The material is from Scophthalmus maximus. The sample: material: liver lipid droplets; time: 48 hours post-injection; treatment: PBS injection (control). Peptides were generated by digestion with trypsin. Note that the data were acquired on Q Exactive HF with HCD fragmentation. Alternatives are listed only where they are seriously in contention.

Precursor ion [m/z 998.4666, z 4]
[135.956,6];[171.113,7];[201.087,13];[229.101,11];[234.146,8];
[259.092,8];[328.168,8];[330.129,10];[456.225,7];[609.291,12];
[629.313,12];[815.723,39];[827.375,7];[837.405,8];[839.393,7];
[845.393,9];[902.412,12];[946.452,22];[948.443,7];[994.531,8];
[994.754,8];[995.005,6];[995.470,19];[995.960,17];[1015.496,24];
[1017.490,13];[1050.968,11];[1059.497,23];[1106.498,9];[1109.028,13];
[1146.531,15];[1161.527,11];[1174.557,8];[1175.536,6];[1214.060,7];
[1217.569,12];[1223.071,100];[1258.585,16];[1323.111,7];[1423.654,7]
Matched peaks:
1223.071 y(23)++
815.723 y(23)+++
1015.496 b(10)
1059.497 y(20)++
946.452 y(9)
995.470 y(19)++
1258.585 y(24)++
1146.531 b(11)
1017.490 y(10)
201.087 internal AE
1109.028 y(21)++
902.412 b(9)
1217.569 b(12)
629.313 b(6)
1161.527 y(12)
229.101 internal PM
1050.968 y(20)-NH3++
330.129 internal AEE
845.393 b(8)
328.168 internal PMV
1174.557 y(22)++
259.092 internal EE
234.146 y(2)
827.375 b(8)-H2O
1214.060 y(23)-H2O++
1323.111 y(25)++
171.113 b(2)
839.393 y(24)+++
456.225 internal PMVQ
Candidate: VASELESEGLMAEEAPMVQAQQQEMLGSAPGKDEADSK [fairly high]
Modifications: none
Elemental formula: C164H268N44O65S3
Precursor error: +4.8 ppm
Bonds covered: 18 of 37
Stretches of unproven order: V1-A2, S3-E6, S7-E8, A20-L26, G27-S28, P30-D36, S37-K38